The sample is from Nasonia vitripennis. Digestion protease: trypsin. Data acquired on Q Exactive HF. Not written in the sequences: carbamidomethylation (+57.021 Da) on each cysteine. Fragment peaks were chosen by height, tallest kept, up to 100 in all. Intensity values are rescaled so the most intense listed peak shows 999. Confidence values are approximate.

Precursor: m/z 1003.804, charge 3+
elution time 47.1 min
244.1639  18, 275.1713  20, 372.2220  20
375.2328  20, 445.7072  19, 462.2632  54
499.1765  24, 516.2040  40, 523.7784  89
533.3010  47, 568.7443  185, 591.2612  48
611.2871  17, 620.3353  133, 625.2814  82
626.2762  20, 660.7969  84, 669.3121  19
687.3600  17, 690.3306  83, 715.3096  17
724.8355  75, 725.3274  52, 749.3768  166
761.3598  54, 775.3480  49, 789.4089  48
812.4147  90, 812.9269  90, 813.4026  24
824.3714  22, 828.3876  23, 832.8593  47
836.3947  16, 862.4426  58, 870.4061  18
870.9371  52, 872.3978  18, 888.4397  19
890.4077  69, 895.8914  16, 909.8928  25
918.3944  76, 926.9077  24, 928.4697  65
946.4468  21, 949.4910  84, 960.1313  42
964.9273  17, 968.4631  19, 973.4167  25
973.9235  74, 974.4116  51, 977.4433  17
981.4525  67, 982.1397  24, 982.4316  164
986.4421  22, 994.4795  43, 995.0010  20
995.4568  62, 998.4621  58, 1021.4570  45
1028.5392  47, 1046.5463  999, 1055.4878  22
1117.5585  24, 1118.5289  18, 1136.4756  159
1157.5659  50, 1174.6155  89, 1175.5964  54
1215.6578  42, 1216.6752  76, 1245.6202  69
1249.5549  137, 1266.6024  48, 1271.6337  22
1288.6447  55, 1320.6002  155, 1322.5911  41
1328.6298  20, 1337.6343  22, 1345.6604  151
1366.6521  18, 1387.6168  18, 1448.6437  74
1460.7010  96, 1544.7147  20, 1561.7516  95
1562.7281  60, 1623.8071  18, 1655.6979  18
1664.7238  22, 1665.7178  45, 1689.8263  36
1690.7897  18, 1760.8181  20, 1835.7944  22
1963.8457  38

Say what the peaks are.
  375.2328 y3
  462.2632 y4
  533.3010 y5
  620.3353 y6
  749.3768 y7
  949.4910 y9
  1046.5463 y10
  523.7784 y10++
  1174.6155 y11
  1288.6447 y12
  1345.6604 y13
  1460.7010 y14
  1561.7516 y15
  1689.8263 y16
  1760.8181 y17
  591.2612 b5
  690.3306 b6
  761.3598 b7
  890.4077 b8
  445.7072 b8++
  1021.4570 b9
  1136.4756 b10
  568.7443 b10++
  1249.5549 b11
  625.2814 b11++
  1320.6002 b12
  660.7969 b12++
  1448.6437 b13
  724.8355 b13++
  775.3480 b14++
  1664.7238 b15
  832.8593 b15++
  1835.7944 b17
  918.3944 b17++
  1963.8457 b18
  982.4316 b18++
  1028.5392 y10-H2O
  1157.5659 y11-NH3
  1271.6337 y12-NH3
  1328.6298 y13-NH3
  1544.7147 y15-NH3
  836.3947 y16-H2O++
  928.4697 y18-H2O++
  872.3978 b8-H2O
  824.3714 b15-NH3++
  909.8928 b17-NH3++
  973.4167 b18-H2O++
  973.9235 b18-NH3++

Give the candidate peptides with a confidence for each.
TTNHHVAEMDIAQTDGNQPSIESASSLR (prob. 99%)

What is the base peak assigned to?
Ion y10 is the peak at m/z 1046.5463: the last 10 residues (PSIESASSLR), charge 1+.

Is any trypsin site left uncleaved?
None.

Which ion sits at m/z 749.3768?
The identity of the m/z 749.3768 peak is y7: the last 7 residues (ESASSLR), charge 1+.

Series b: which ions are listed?
b5, b6, b7, b8, b9, b10, b11, b12, b13, b14, b15, b17 and b18.